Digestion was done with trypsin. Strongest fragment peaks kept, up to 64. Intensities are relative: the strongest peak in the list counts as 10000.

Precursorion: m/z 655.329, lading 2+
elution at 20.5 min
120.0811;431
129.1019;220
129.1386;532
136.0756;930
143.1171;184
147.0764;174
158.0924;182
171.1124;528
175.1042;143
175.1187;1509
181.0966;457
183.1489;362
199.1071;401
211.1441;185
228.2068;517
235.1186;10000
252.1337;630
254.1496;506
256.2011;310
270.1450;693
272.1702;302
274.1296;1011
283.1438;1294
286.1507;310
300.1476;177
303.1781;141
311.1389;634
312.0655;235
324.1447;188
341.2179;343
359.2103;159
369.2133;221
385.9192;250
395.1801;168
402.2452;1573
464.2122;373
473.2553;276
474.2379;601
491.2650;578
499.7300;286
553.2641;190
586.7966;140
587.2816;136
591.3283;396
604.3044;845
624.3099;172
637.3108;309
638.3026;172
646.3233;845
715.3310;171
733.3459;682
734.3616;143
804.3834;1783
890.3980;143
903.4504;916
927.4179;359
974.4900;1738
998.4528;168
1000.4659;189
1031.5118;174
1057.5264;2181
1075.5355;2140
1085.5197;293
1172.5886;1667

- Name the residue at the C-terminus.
  Arginine (R)

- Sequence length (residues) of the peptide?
  12 residues.

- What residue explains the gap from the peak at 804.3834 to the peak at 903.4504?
  It works out to 99.0670, which fits valine (V) (residue mass 99.0684).

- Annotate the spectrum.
  - 175.12: y1
- 303.18: y2
- 402.25: y3
- 604.30: y5
- 733.35: y6
- 804.38: y7
- 903.45: y8
- 974.49: y9
- 1075.54: y10
- 1172.59: y11
- 586.80: y11(2+)
- 235.12: b2
- 158.09: y1-17
- 286.15: y2-17
- 587.28: y5-17
- 715.33: y6-18
- 1057.53: y10-18
- 890.40: b9-18
- 646.32: parent-18(2+)
- 143.12: internal AV-28
- 171.11: internal AV
- 181.10: internal PT-18
- 199.11: internal PT
- 252.13: internal PTA-18
- 270.15: internal PTA
- 369.21: internal PTAV

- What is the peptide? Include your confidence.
  #1 HPTAVAESDVQR	very strong

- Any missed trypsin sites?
  No missed cleavages.

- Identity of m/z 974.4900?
  Assignment for m/z 974.4900: y9, i.e. the last 9 residues (AVAESDVQR), charge 1+.

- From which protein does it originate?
  TATA-binding protein interacting (TIP20) domain-containing protein (PTSG_04101, F2U6L2, Salpingoeca rosetta), residues 681 to 692.